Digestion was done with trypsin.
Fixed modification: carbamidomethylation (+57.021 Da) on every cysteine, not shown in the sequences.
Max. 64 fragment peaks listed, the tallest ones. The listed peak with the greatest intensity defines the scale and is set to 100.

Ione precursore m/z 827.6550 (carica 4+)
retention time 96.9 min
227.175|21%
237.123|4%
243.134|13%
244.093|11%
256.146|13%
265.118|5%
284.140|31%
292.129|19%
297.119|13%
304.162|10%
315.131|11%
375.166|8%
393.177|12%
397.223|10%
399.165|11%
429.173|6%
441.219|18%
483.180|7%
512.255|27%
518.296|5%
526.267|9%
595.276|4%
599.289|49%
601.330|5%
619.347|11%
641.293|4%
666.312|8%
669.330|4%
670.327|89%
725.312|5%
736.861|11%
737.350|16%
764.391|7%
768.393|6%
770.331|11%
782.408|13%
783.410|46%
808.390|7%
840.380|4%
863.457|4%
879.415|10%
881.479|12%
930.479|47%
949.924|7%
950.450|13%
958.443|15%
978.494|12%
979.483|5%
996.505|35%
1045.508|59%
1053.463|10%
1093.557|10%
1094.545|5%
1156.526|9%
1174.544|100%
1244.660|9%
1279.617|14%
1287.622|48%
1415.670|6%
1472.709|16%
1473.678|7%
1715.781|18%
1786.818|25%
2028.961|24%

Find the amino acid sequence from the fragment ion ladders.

With a charge of 4+, the precursor at m/z 827.6550 amounts to 3306.591 Da as a neutral molecule.

y ions in order from the C-terminus, measured from water plus a proton (19.018):
y2 304.162: +285.144 = a gap that fits E + R, or V + W (order open)
y3 441.219: +137.057 = H
y4 512.255: +71.036 = A
y5 599.289: +87.034 = S
y6 670.327: +71.038 = A
y7 783.410: +113.083 = L/I
y8 930.479: +147.069 = F
y9 1045.508: +115.029 = D
y10 1174.544: +129.036 = E
y11 1287.622: +113.078 = L/I
y13 1472.709: +185.087 = a gap that fits A + N, or G + Q (order open)
y15 1715.781: +243.072 = a gap that fits D + Q, or E + N (order open)
y16 1786.818: +71.037 = A
y18 2028.961: +242.143 = a gap that fits E + L/I, or K + N (order open)
Final y -> MH+: 1278.64 = an unresolved gap

From the N-terminus, the b series, with one proton (1.007) as its origin:
b2 227.175: +226.168 = maybe L/I + L/I
b4 518.296: +291.121 = a gap that fits Q + Y (order open)
b5 619.347: +101.051 = T
b6 782.408: +163.061 = Y
b7 881.479: +99.071 = V
b8 996.505: +115.026 = D
b9 1093.557: +97.052 = P

From b 1093.557, y 2028.961 and the neutral mass: 186.09 = W

These steps get as far as {226.168}{291.121}TYVDPW{242.143}A{243.072}{185.087}LEDFLASAH{285.144}, leaving the gaps open. L stands for leucine or isoleucine, which have the same mass.

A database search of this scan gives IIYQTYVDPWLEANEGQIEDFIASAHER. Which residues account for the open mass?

226.168: II, 226.168 by calculation
291.121: YQ, 291.122 by calculation
242.143: LE, 242.127 by calculation
243.072: NE, 243.086 by calculation
185.087: GQ, 185.080 by calculation
285.144: ER, 285.144 by calculation
Peptide mass: 3306.583 Da (calculated).

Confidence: 0.99
Annotation: 304.16 y2+, 441.22 y3+, 512.26 y4+, 599.29 y5+, 670.33 y6+, 783.41 y7+, 930.48 y8+, 1045.51 y9+, 1174.54 y10+, 1287.62 y11+, 1472.71 y13+, 736.86 y13++, 1715.78 y15+, 1786.82 y16+, 958.44 y17++, 2028.96 y18+, 227.18 b2+, 518.30 b4+, 619.35 b5+, 782.41 b6+, 881.48 b7+, 996.51 b8+, 1093.56 b9+, 1156.53 y10-H2O+, 949.92 y17-NH3++, 601.33 b5-H2O+, 764.39 b6-H2O+, 863.46 b7-H2O+, 978.49 b8-H2O+, 979.48 b8-NH3+, 237.12 int(TY-CO), 243.13 int(LE), 244.09 int(NE), 256.15 int(PW-CO), 265.12 int(TY), 284.14 int(PW), 292.13 int(YQ), 297.12 int(EAN-H2O), 315.13 int(EAN), 375.17 int(YQT-H2O), 393.18 int(YQT), 397.22 int(PWL), 399.17 int(DPW), 429.17 int(NEGQ), 526.27 int(PWLE)